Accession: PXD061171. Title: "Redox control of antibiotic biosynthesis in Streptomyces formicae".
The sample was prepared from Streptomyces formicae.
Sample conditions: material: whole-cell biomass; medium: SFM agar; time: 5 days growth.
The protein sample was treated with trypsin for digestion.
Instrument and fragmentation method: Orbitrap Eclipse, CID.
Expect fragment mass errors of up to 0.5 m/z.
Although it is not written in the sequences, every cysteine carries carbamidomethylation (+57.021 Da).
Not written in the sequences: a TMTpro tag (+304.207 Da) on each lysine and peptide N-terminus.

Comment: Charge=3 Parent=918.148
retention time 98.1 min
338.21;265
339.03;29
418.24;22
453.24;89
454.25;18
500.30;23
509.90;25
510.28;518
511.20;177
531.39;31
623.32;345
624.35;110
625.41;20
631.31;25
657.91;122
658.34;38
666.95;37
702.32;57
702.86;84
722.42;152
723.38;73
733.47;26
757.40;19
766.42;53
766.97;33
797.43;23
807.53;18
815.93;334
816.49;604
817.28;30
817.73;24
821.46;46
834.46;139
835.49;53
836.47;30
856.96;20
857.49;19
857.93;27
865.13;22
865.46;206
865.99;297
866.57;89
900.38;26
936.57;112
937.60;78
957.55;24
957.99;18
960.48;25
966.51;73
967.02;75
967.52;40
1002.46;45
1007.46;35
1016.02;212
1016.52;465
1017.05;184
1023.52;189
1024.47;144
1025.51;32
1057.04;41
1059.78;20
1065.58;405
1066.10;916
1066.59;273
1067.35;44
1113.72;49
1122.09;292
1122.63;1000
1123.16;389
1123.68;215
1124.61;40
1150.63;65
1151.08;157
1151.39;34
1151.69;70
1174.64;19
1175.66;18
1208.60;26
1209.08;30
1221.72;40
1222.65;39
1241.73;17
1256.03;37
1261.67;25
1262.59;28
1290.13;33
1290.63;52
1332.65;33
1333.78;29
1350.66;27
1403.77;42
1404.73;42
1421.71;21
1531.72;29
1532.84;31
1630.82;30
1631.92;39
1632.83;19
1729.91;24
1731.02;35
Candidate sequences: {"LLSDTPQDSAAQVVSDVVIGDYR": "very strong"}
Modified residues: only the fixed ones | Chemical formula: C113[13C]7H195N29[15N]2O42 | Organism: Streptomyces formicae | Measured neutral mass: 2751.422 Da | Order taken from the database: S3-D4, P6-D8, Y22-R23
Peak annotations: {"y(2)": 338.21, "b(1)": 418.24, "y(3)": 453.24, "y(3) isotope": 454.25, "y(4)": 510.28, "y(4) isotope": 511.20, "b(2)": 531.39, "y(5)": 623.32, "y(5) isotope": 624.35, "b(11)^2": 702.86, "y(6)": 722.42, "y(6) isotope": 723.38, "b(4)": 733.47, "b(12)^2": 766.42, "b(13)^2": 815.93, "y(7)": 821.46, "b(5)": 834.46, "b(5) isotope": 835.49, "b(14)^2": 865.46, "y(8)": 936.57, "y(8) isotope": 937.60, "b(16)-H2O^2": 957.55, "b(16)^2": 966.51, "b(17)^2": 1016.52, "y(9)": 1023.52, "y(9) isotope": 1024.47, "b(18)^2": 1065.58, "b(19)^2": 1122.09, "y(10)": 1122.63, "b(20)^2": 1151.08, "b(8)": 1174.64, "b(8) isotope": 1175.66, "y(11)": 1221.72, "y(11) isotope": 1222.65, "b(9)": 1261.67, "b(10)": 1332.65, "b(10) isotope": 1333.78, "b(11)": 1403.77, "b(11) isotope": 1404.73, "b(12)": 1531.72, "b(12) isotope": 1532.84, "b(13)": 1630.82, "b(14)": 1729.91}